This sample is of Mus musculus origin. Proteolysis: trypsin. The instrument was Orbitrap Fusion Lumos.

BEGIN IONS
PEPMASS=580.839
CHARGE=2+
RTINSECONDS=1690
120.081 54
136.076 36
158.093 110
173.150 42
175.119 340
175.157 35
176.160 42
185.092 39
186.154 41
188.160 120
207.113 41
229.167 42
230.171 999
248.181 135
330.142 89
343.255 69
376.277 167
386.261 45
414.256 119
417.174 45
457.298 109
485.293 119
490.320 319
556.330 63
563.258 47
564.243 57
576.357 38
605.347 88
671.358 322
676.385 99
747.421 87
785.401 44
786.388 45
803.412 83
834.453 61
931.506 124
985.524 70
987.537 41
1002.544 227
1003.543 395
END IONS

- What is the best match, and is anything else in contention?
  1. [TMT6plex]-PSAADNK[TMT6plex]: near certain, 99%

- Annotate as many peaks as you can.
  230.171	cleaved tag
671.358	b5+
490.320	y2+
376.277	y1+
485.293	b3+
414.256	b2+
457.298	a3+
676.385	y4+
605.347	y3+
747.421	y5+
556.330	b4+
834.453	y6+
386.261	a2+
785.401	b6+

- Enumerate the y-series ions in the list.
  y1, y2, y3, y4, y5 and y6.